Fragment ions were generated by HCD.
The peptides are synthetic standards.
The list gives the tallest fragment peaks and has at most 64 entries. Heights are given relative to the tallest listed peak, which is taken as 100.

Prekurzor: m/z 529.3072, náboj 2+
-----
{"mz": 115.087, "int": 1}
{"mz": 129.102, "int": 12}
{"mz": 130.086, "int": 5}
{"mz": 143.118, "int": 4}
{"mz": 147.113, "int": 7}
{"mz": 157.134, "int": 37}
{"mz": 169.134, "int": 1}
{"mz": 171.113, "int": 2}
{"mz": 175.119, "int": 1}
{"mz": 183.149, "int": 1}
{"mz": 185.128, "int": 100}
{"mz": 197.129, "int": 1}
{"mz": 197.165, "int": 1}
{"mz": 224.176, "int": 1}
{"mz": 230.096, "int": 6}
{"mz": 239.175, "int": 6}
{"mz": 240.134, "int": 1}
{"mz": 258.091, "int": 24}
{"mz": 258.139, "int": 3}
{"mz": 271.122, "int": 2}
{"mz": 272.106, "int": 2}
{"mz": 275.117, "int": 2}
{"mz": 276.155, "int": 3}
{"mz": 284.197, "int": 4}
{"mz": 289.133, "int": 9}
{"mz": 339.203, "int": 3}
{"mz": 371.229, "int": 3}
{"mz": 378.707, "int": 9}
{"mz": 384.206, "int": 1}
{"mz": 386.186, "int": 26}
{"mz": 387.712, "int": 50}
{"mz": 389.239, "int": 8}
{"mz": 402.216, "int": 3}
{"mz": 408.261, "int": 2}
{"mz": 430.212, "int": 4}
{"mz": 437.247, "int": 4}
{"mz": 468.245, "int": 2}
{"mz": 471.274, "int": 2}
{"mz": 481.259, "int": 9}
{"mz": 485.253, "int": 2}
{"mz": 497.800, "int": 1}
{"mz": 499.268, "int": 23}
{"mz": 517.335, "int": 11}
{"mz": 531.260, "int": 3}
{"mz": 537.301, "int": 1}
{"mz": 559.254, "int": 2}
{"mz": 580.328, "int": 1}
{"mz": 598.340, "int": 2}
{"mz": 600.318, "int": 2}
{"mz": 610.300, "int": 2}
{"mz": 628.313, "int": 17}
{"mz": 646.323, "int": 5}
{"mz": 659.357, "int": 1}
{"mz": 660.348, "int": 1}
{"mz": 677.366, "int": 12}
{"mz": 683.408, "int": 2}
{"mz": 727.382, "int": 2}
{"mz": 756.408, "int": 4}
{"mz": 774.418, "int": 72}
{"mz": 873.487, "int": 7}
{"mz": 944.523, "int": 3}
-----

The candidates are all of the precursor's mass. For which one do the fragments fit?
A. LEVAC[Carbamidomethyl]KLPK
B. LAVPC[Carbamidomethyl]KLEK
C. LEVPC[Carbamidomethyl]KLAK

The answer is B.

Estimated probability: 99%
Ions assigned:
129.102: y1-H2O+
130.086: y1-NH3+
143.118: internal-AV-CO
147.113: y1+
157.134: a2+
169.134: internal-VP-CO
171.113: internal-AV
185.128: b2+
197.129: internal-VP
230.096: internal-PC[Carbamidomethyl]-CO
258.091: internal-PC[Carbamidomethyl]
276.155: y2+
284.197: b3+
289.133: internal-C[Carbamidomethyl]K
371.229: y3-H2O+
378.707: y6-H2O++
386.186: internal-PC[Carbamidomethyl]K
387.712: y6++
389.239: y3+
402.216: internal-C[Carbamidomethyl]KL
437.247: y7++
485.253: internal-VPC[Carbamidomethyl]K
499.268: internal-PC[Carbamidomethyl]KL
517.335: y4+
531.260: internal-C[Carbamidomethyl]KLE
628.313: internal-PC[Carbamidomethyl]KLE
659.357: y5-H2O+
677.366: y5+
756.408: y6-H2O+
774.418: y6+
873.487: y7+
944.523: y8+